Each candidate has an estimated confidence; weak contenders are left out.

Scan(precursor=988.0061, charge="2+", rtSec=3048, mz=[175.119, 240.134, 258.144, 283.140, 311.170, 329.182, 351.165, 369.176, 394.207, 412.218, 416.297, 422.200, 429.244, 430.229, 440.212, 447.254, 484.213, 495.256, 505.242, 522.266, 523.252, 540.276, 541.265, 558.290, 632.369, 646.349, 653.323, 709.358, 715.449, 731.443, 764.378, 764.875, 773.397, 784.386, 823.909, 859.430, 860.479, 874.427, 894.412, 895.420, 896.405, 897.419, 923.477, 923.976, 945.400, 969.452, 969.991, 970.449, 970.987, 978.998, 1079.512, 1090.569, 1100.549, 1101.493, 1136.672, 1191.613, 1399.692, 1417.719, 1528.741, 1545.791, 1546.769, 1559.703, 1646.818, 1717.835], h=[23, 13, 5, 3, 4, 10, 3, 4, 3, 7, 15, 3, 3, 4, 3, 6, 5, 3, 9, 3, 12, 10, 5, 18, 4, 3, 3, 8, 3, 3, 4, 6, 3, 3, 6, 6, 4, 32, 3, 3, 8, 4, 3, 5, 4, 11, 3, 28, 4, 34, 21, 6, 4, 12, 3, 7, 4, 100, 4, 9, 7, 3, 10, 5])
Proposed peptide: EKATQPETTEEVTDLKR (confident)
PTMs: none
Formula: C82H139N23O33
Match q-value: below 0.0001
Order not fixed by the main ion series: P6-E7, T9-E10, T13-D14, L15-K16
Marked peaks: {"y12": 1417.719, "parent-H2O 2+": 978.998, "y1": 175.119, "b5": 558.290, "y3": 416.297, "b2-H2O": 240.134, "b9-NH3": 969.452, "y14": 1646.818, "b5-H2O": 540.276, "b3": 329.182, "y13": 1545.791, "y12 2+": 709.358, "y10": 1191.613, "b4-H2O": 412.218, "y9": 1090.569, "y13-NH3 2+": 764.875, "y14 2+": 823.909, "y15 2+": 859.430, "y15": 1717.835, "b2": 258.144, "b5-NH3": 541.265, "y16 2+ 13C": 923.976, "b3-H2O": 311.170, "y5": 632.369, "b4": 430.229, "y13-NH3": 1528.741, "y12-H2O": 1399.692, "y7": 860.479, "y13-H2O 2+": 764.378, "b14": 1559.703, "y13 2+": 773.397, "int KATQ": 429.244, "y6": 731.443, "y16 2+": 923.477, "b7": 784.386}

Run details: The study covers Homo sapiens and Mus musculus. Protein digestion was performed with trypsin. Run on Q Exactive.